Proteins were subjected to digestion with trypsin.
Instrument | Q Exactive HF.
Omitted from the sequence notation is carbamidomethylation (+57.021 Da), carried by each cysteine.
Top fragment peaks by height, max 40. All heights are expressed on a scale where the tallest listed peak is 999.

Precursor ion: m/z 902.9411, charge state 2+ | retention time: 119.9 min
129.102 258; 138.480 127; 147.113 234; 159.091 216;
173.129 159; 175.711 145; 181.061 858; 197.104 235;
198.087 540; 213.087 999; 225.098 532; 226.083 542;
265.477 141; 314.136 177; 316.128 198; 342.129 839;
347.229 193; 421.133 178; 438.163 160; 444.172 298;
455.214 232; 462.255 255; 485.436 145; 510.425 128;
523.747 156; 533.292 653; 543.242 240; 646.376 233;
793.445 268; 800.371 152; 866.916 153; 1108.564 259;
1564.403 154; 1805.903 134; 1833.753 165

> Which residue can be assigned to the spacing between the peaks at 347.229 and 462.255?
The separation is 115.026, consistent with aspartate (D) at residue mass 115.027.

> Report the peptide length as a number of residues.
A total of 15 residues.

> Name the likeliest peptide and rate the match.
QNPDELWEFIADSLK
Estimated confidence: 99%
Other candidates: none in contention

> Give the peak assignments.
ion	m/z
y1-H2O	129.102
y1	147.113
immonium W	159.091
b2-H2O	225.098
b2-NH3	226.083
internal PDE	342.129
y3	347.229
b4-NH3	438.163
internal PDEL	455.214
y4	462.255
y5	533.292
y6	646.376
y7	793.445
y9	1108.564

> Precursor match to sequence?
With a calculated m/z of 902.9412, the error comes to -0.2 ppm.

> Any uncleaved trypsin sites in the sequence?
None were missed.